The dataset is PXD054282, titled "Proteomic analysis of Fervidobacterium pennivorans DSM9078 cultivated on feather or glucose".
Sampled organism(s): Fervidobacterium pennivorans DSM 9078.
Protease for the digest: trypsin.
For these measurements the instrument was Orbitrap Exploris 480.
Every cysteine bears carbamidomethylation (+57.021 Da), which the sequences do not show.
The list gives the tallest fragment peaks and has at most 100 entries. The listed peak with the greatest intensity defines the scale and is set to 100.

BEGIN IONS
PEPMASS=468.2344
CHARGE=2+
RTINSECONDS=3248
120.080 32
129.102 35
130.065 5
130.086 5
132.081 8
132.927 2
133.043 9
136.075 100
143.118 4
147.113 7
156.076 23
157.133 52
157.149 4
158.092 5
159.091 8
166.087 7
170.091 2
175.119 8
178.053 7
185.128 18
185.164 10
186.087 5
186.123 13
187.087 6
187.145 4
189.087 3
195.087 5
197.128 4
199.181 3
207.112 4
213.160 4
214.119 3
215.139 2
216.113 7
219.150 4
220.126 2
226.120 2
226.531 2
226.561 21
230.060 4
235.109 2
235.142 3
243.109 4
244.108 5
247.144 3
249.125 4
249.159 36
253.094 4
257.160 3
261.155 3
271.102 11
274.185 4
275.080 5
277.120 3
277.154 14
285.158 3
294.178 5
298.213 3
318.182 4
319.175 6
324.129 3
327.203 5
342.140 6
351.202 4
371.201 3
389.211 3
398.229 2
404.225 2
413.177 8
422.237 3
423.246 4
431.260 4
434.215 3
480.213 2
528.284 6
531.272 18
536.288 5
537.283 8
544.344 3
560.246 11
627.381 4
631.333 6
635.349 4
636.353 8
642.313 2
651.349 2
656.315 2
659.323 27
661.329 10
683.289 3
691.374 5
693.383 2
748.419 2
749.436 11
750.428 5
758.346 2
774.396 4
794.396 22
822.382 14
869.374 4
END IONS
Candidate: IYVFAADH
Match confidence: secure
Mods: none
Chemical formula: C45H62N10O12
Precursor error: -0.7 ppm
Intensity explained: 33%
Protein: Nicotinate-nucleotide--dimethylbenzimidazole phosphoribosyltransferase (cobT, H9UE14)
Protein positions: 55-62
Organism: Fervidobacterium pennivorans
Observed mass: 934.454 Da
Cleavage: one end was not made by the enzyme
Residues whose order the peaks leave open: none
Interpreted peaks: 120.08: imm(F) | 136.08: imm(Y) | 156.08: y1 | 249.16: a2 | 253.09: y2-H2O | 271.10: y2 | 277.15: b2 | 318.18: VFA internal | 324.13: y3-H2O | 342.14: y3 | 413.18: y4 | 560.25: y5 | 822.38: y7